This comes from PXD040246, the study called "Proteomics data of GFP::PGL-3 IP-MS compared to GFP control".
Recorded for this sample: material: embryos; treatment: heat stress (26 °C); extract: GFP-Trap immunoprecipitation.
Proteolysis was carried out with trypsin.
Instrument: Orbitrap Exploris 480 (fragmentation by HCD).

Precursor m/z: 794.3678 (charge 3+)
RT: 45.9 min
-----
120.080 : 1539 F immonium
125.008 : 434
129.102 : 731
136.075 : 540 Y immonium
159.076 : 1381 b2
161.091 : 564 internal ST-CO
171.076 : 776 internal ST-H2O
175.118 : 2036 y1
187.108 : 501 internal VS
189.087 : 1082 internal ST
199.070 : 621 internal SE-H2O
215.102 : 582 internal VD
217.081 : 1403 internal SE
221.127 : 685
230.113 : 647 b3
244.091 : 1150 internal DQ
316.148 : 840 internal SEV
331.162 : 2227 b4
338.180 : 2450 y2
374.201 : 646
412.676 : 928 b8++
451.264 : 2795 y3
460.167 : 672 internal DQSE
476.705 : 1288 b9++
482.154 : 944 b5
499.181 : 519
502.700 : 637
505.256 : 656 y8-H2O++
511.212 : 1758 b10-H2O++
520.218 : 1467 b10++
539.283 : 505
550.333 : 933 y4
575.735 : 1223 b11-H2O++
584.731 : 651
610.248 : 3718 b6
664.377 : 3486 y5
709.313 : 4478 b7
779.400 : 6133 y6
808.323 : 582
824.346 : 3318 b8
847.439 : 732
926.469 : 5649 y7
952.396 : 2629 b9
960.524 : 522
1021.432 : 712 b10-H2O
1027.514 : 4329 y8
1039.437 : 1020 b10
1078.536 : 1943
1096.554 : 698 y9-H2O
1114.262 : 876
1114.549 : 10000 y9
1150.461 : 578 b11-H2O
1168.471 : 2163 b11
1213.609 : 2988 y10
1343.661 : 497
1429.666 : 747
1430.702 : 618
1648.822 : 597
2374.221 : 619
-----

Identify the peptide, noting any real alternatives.
TGATC[Trioxidation]KVDQSEVSTFDNVIYR
Estimated confidence: high
Next best: none in contention

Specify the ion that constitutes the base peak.
The peak at m/z 1114.549 belongs to y9, i.e. the last 9 residues (STFDNVIYR), charge 1+.